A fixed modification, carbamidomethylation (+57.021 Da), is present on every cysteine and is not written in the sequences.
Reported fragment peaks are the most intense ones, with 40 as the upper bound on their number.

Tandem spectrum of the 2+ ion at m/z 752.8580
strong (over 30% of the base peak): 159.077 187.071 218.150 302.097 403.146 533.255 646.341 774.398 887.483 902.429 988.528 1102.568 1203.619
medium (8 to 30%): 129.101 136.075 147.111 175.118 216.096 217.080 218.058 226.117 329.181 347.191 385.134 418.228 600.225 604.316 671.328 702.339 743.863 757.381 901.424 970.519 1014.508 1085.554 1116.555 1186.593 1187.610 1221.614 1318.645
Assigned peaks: 887.48: y8+, 774.40: y7+, 988.53: y9+, 646.34: y6+, 1102.57: y10+, 159.08: a2+, 302.10: b3+, 533.26: y5+, 187.07: b2+, 403.15: b4+, 1203.62: y11+, 218.15: y2+, 418.23: y4+, 216.10: int TN, 600.23: b6-H2O+, 129.10: y1-H2O+, 1186.59: y11-NH3+, 217.08: int DT, 1085.55: y10-NH3+, 385.13: b4-H2O+, 329.18: y3-H2O+, 347.19: y3+, 147.11: y1+, 1318.65: y12+, 970.52: y9-H2O+
Peptide candidates:
- DADTNTLQLDAEAK (99%)
Theoretical neutral mass: 1503.7053 Da | Bonds covered: 12 of 13 | Order taken from the database: D1-A2

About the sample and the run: The peptides result from digestion with trypsin. Acquisition details: instrument LTQ Orbitrap Elite, fragmentation HCD.